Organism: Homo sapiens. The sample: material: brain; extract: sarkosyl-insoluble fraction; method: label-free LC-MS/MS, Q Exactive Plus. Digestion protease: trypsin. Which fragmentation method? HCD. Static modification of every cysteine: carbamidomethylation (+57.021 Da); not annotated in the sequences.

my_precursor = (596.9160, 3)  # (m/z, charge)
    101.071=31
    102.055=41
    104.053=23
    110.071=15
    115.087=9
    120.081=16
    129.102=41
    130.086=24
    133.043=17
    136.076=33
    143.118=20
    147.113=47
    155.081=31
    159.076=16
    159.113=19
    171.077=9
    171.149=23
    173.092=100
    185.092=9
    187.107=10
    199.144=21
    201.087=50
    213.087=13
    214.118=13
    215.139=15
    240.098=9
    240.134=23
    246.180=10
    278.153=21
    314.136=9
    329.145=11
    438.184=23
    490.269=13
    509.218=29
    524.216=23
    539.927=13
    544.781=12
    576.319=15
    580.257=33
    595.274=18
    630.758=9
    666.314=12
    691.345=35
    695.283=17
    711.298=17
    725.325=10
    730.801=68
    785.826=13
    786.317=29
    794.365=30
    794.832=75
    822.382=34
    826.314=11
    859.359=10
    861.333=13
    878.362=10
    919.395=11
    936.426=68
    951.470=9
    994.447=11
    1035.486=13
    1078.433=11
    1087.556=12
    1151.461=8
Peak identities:
147.113 → y1
278.153 → y2
438.184 → y3
509.218 → y4
580.257 → y5
711.298 → y6
630.758 → y10++
695.283 → y11++
730.801 → y12++
794.832 → y13++
859.359 → y14++
201.087 → b2
329.145 → b3
1078.433 → b9
129.102 → y1-H2O
130.086 → y1-NH3
785.826 → y13-H2O++
786.317 → y13-NH3++
173.092 → a2
101.071 → imm(Q)
102.055 → imm(E)
104.053 → imm(M)
133.043 → imm(C(cam))
136.076 → imm(Y)
Sequence: AEQAERYDDMAACMK
Probability correct: 0.99
Modifications: only the fixed ones; Monoisotopic mass: 1787.7277 Da; Error: -0.8 ppm; Intensity explained: 54%; Bonds covered: 11 of 14; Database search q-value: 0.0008; Source protein: 14-3-3 protein zeta/delta (YWHAZ, P63104); Taxon: Homo sapiens; Residues whose order the peaks leave open: R6-D9